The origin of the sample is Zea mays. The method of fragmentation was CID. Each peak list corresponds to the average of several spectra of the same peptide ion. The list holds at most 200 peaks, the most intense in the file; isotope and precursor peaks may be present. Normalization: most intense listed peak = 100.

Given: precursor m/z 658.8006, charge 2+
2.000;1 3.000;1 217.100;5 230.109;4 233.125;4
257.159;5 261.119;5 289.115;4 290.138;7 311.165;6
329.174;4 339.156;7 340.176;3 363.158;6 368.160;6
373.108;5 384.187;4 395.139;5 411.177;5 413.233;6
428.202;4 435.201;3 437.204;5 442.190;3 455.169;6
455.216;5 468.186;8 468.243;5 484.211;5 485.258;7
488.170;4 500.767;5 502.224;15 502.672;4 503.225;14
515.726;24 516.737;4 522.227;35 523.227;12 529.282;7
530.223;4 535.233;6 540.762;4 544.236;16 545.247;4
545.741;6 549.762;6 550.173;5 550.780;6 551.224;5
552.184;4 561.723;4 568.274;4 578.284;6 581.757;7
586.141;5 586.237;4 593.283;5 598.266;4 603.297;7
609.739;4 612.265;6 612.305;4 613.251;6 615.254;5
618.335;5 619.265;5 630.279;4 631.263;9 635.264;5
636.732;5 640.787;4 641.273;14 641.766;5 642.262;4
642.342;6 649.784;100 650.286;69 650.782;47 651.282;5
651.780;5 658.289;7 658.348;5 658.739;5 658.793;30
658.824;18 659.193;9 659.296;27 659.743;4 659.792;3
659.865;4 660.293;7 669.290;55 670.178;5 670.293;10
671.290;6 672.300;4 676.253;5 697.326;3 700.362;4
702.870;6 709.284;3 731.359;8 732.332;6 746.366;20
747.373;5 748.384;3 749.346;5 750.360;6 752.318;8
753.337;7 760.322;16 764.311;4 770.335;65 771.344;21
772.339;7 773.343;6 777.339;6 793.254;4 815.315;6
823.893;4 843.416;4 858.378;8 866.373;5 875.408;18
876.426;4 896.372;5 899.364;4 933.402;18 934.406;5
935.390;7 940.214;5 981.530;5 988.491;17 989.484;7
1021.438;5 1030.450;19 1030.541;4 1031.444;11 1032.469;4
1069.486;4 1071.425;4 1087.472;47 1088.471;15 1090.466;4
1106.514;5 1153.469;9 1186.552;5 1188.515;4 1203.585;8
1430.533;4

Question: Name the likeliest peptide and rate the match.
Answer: QTGPYTFSC[+57.0215]QK [99%]

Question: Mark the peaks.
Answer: 230.109 = b2, 233.125 = int PY-CO, 257.159 = y2-H2O, 261.119 = int PY, 384.187 = b4, 435.201 = y3, 515.726 = y8 2+, 522.227 = y4, 523.227 = y4 iso1, 530.223 = b5-NH3, 535.233 = y9-H2O 2+, 544.236 = y9 2+, 586.237 = y10-NH3 2+, 630.279 = b6-H2O, 631.263 = b6-NH3, 649.784 = p-H2O 2+, 650.286 = p-H2O 2+ iso1, 650.782 = p-H2O 2+ iso2, 651.282 = p-H2O 2+ iso3, 658.793 = p 2+, 659.296 = p 2+ iso1, 659.792 = p 2+ iso2, 669.290 = y5, 670.293 = y5 iso1, 671.290 = y5 iso2, 672.300 = y5 iso3, 752.318 = y6-H2O, 770.335 = y6, 771.344 = y6 iso1, 772.339 = y6 iso2, 773.343 = y6 iso3, 777.339 = b7-H2O, 933.402 = y7, 934.406 = y7 iso1, 1030.450 = y8, 1031.444 = y8 iso1, 1087.472 = y9, 1088.471 = y9 iso1, 1188.515 = y10

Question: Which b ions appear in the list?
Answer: b2 and b4.

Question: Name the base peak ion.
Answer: The peak at m/z 649.784 is p-H2O 2+: the whole peptide after loss of water.